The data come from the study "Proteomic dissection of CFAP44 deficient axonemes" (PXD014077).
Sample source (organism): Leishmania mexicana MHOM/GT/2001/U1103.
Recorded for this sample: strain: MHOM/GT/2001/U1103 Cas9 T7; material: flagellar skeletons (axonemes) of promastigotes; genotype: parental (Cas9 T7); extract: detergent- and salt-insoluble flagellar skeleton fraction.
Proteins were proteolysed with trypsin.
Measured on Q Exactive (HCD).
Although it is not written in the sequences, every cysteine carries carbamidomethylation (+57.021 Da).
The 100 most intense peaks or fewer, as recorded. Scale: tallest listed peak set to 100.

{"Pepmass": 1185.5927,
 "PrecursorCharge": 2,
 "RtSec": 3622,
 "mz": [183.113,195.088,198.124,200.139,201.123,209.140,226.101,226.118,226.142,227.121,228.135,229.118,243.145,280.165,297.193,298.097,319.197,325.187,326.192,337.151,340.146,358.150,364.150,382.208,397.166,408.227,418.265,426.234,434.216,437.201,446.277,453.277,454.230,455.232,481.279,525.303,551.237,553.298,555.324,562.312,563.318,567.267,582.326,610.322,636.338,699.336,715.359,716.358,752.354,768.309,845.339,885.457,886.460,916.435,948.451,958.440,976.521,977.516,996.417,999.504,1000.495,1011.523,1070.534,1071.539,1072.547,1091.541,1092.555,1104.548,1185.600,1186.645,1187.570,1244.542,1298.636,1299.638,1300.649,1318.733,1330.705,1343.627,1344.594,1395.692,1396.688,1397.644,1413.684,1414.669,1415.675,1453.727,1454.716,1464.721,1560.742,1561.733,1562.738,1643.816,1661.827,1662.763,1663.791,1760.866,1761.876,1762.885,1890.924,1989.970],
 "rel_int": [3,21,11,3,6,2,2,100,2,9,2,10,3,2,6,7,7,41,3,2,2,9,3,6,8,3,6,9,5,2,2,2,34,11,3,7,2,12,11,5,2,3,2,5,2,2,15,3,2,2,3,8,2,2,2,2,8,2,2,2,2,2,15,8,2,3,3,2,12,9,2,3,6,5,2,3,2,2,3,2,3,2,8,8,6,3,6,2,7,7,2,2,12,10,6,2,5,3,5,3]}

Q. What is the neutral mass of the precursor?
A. 2369.171 Da. Working: subtract the proton mass 1.00728 from the m/z, then multiply by 2.

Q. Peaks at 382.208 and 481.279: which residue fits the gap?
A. The gap equals 99.071 and corresponds to valine (V), which has a residue mass of 99.068.

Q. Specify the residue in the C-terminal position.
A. Lysine, symbol K.

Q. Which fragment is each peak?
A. y3 (319.20); y4 (418.27); y5 (555.32); y6 (715.36); y8 (885.46); y9 (999.50); y10 (1070.53); y12 (1298.64); y13 (1413.68); y14 (1560.74); y16 (1760.87); b4 (382.21); b5 (481.28); b6 (610.32); y2-H2O (200.14); y2-NH3 (201.12); y13-H2O (1395.69); a6 (582.33); internal VPQ (325.19); internal TFD (364.15); internal CHV (397.17); internal PQVE (454.23); internal PQVEV (553.30); internal VPQ isotope (326.19); internal PQVE isotope (455.23); y6 isotope (716.36); y8 isotope (886.46); y10 isotope (1071.54); y10 2nd isotope (1072.55); y12 isotope (1299.64); y12 2nd isotope (1300.65); y13-H2O isotope (1396.69); y14 isotope (1561.73); y14 2nd isotope (1562.74)

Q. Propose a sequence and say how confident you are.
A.
1. GVPQVEVTFDIDANGICHVTAK - 0.99

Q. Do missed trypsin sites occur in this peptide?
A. It has none.